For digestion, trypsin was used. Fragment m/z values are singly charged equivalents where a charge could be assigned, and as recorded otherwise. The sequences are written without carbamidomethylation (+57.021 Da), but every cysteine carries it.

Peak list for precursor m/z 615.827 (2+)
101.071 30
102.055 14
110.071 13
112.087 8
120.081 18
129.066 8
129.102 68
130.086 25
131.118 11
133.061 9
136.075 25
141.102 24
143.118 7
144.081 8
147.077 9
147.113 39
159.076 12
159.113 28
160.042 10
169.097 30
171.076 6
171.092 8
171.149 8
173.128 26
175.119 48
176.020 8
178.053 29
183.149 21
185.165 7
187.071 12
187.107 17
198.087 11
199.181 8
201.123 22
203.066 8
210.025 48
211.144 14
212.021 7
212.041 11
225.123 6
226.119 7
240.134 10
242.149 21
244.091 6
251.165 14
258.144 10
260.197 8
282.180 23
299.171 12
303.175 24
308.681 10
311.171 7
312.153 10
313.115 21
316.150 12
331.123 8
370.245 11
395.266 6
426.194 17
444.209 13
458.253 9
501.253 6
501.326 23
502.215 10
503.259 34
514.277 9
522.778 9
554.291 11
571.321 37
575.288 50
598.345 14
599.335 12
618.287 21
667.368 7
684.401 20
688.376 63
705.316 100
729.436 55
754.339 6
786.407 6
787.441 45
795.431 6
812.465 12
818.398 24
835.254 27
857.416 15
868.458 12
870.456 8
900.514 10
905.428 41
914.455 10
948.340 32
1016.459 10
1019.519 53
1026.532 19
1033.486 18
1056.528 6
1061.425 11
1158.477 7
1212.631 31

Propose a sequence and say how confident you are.
1. DAGSLVIGSANAR - firm

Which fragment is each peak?
- y1, 175.119
- y6, 575.288
- y7, 688.376
- y8, 787.441
- y9, 900.514
- b2, 187.071
- b3, 244.091
- b4, 331.123
- b5, 444.209
- b12, 1056.528
- y11-NH3++, 514.277
- b4-H2O, 313.115
- b5-H2O, 426.194
- a2, 159.076
- imm(R-NH3), 112.087

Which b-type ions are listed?
b2, b3, b4, b5 and b12.

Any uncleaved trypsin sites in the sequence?
Zero.

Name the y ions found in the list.
y1, y6, y7, y8 and y9.

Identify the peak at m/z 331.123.
m/z: 331.123 | Ion: b4 | Description: the first 4 residues (DAGS), charge 1+